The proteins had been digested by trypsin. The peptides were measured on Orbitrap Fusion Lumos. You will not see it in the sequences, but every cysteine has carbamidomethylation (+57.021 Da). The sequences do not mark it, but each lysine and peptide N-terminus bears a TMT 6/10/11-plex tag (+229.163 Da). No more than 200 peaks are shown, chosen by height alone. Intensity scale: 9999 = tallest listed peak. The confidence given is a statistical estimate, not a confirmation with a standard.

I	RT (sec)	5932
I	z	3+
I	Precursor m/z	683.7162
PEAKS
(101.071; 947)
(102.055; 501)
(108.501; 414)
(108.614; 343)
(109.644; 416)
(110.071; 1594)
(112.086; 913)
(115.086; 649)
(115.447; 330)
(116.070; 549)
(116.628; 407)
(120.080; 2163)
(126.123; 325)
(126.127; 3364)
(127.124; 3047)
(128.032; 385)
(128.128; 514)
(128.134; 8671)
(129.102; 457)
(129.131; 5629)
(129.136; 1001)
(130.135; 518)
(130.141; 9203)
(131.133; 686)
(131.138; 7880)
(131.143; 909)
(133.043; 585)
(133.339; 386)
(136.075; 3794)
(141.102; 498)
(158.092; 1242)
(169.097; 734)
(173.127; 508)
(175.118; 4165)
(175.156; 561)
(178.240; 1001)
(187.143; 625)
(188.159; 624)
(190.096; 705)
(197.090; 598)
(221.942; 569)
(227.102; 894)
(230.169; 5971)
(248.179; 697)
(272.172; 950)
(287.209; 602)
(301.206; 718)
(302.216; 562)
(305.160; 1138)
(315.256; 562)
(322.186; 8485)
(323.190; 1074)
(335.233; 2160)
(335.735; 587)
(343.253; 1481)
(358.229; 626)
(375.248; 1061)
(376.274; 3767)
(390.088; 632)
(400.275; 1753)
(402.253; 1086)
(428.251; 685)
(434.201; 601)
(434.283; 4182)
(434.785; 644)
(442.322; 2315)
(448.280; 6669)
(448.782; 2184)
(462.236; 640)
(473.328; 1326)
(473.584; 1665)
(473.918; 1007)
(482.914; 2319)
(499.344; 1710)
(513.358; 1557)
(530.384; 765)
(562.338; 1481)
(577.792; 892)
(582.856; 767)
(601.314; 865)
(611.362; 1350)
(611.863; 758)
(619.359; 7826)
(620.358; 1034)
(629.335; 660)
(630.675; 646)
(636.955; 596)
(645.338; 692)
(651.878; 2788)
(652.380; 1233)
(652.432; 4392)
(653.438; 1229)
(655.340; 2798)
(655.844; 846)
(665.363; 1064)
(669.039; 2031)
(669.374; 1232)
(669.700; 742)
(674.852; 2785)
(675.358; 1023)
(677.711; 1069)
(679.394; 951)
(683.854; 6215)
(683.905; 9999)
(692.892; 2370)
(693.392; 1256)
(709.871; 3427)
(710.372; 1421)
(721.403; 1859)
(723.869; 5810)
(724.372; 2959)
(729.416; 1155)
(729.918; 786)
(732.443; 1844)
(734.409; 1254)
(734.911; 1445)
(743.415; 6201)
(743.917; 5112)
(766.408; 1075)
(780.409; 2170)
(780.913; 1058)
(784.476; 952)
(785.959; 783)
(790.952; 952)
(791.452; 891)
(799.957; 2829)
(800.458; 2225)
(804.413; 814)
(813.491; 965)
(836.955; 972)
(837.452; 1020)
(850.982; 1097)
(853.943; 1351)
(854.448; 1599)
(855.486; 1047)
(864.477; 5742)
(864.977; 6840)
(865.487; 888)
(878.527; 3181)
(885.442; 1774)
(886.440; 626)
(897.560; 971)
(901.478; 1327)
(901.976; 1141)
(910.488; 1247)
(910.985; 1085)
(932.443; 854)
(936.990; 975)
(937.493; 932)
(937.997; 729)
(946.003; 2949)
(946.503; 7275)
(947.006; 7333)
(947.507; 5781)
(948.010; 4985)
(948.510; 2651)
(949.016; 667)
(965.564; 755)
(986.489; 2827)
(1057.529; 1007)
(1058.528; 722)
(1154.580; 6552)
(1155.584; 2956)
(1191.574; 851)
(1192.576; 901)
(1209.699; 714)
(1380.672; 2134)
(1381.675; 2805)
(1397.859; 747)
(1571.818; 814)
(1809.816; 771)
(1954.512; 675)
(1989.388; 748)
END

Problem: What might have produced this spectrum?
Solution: LVARPEPATGYTLEFR
Reliability: secure

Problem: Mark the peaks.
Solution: 102.055 is immonium E; 112.086 is immonium R-NH3; 120.080 is immonium F; 126.123 is reporter; 126.127 is reporter; 127.124 is reporter; 128.128 is reporter; 128.134 is reporter; 129.131 is reporter; 129.136 is reporter; 130.135 is reporter; 130.141 is reporter; 131.133 is reporter; 131.138 is reporter; 131.143 is reporter; 136.075 is immonium Y; 141.102 is int(PA-CO); 158.092 is y1-NH3; 169.097 is int(PA); 175.118 is y1; 227.102 is int(PE); 230.169 is cleaved tag; 305.160 is y2-NH3; 315.256 is a1; 322.186 is y2; 323.190 is y2 13C; 335.233 is b4++; 335.735 is b4++ 13C; 343.253 is b1; 375.248 is b5-NH3++; 434.201 is y3-NH3; 442.322 is b2; 448.280 is b6++; 448.782 is b6++ 13C; 513.358 is b3; 577.792 is y10++; 611.362 is b10++; 611.863 is b10++ 13C; 652.432 is b4-NH3; 653.438 is b4-NH3 13C; 665.363 is y5; 677.711 is prec-H2O+++; 692.892 is b11++; 693.392 is b11++ 13C; 734.409 is b12-H2O++; 734.911 is b12-H2O++ 13C; 743.415 is b12++; 743.917 is b12++ 13C; 790.952 is b13-H2O++; 791.452 is b13-H2O++ 13C; 799.957 is b13++; 800.458 is b13++ 13C; 804.413 is y14++; 853.943 is y15++; 854.448 is y15++ 13C; 864.477 is b14++; 864.977 is b14++ 13C; 878.527 is b6-NH3; 885.442 is y7; 886.440 is y7 13C; 986.489 is y8; 1057.529 is y9; 1058.528 is y9 13C; 1154.580 is y10; 1155.584 is y10 13C; 1380.672 is y12; 1381.675 is y12 13C

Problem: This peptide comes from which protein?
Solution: Fascin (FSCN1, A0ABI7WIB7), residues 202 to 217.

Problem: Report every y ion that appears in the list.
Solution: y1, y2, y5, y7, y8, y9, y10, y12, y14 and y15.

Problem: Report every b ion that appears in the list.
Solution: b1, b2, b3, b4, b6, b10, b11, b12, b13 and b14.